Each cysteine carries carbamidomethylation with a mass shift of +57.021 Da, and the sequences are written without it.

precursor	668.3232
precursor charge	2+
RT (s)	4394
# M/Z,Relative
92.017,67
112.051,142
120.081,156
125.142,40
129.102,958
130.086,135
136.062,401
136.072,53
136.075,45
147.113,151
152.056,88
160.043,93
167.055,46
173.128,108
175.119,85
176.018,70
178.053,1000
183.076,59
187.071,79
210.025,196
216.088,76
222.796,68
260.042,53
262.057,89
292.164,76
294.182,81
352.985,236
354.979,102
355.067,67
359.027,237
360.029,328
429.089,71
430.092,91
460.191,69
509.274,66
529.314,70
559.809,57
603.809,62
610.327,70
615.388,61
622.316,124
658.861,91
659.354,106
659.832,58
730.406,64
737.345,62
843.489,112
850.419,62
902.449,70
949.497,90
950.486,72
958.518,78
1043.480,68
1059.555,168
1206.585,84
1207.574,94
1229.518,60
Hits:
* EAGEVIDPYGGTK 90%
Calculated mass: 1334.6354 Da | Cleavages seen: 6 of 12 | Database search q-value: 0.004 | Measured neutral mass: 1334.632 Da | Order not fixed by the main ion series: A2-E4, P8-T12
Annotated peaks: 129.10 (y1-H2O), 147.11 (y1), 130.09 (y1-NH3), 622.32 (y6), 949.50 (y9), 1206.59 (y12), 850.42 (y8), 737.35 (y7), 603.81 (y12 2+), 183.08 (b2-H2O), 136.08 (immonium Y)

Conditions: The sample is from Staphylococcus aureus. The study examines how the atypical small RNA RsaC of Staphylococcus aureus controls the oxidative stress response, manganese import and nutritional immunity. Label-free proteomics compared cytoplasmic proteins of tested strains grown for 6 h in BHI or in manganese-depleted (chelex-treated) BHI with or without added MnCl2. Recorded for this sample: material: cytoplasmic proteins; method: label-free nanoLC-MS/MS. Digestion of the proteins employed trypsin.